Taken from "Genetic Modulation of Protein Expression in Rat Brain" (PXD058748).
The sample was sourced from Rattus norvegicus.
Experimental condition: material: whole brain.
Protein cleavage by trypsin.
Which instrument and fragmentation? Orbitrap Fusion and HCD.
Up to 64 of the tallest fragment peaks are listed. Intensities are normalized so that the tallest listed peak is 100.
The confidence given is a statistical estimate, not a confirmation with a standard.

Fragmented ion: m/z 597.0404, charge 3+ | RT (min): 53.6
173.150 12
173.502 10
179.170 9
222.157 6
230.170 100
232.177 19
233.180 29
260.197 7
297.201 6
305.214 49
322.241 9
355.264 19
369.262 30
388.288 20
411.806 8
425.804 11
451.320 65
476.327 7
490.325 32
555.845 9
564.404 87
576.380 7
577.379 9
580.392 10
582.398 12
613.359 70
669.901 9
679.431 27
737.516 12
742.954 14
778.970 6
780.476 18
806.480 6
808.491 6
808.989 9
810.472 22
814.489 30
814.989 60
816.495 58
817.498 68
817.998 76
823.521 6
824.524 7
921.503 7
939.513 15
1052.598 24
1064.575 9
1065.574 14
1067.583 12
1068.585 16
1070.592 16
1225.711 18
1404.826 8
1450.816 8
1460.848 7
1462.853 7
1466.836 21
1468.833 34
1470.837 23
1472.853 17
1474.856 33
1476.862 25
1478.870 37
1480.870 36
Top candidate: [TMTpro]-K[TMTpro]LEMDLK[TMTpro] [confident]
Formula: C62[13C]21H144N12[15N]6O21S | Mass error: -0.4 ppm | Bond coverage: 6 of 6 | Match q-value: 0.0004 | Protein's organism: Rattus norvegicus | Measured neutral mass: 1788.099 Da | Order not shown by the fragments: none
Marked peaks:
173.150 12 n/a
173.502 10 n/a
179.170 9 n/a
222.157 6 n/a
230.170 100 n/a
232.177 19 n/a
233.180 29 n/a
260.197 7 n/a
297.201 6 n/a
305.214 49 tag ion
322.241 9 n/a
355.264 19 n/a
369.262 30 b1^2
388.288 20 n/a
411.806 8 n/a
425.804 11 b2^2
451.320 65 y1
476.327 7 n/a
490.325 32 b3^2
555.845 9 b4^2
564.404 87 y2
576.380 7 n/a
577.379 9 n/a
580.392 10 n/a
582.398 12 n/a
613.359 70 b5^2
669.901 9 b6^2
679.431 27 y3
737.516 12 b1
742.954 14 n/a
778.970 6 n/a
780.476 18 n/a
806.480 6 n/a
808.491 6 n/a
808.989 9 n/a
810.472 22 y4
814.489 30 n/a
814.989 60 n/a
816.495 58 n/a
817.498 68 n/a
817.998 76 n/a
823.521 6 n/a
824.524 7 n/a
921.503 7 y5-H2O
939.513 15 y5
1052.598 24 y6
1064.575 9 n/a
1065.574 14 n/a
1067.583 12 n/a
1068.585 16 n/a
1070.592 16 n/a
1225.711 18 b5
1404.826 8 n/a
1450.816 8 n/a
1460.848 7 n/a
1462.853 7 n/a
1466.836 21 n/a
1468.833 34 n/a
1470.837 23 n/a
1472.853 17 n/a
1474.856 33 n/a
1476.862 25 n/a
1478.870 37 n/a
1480.870 36 n/a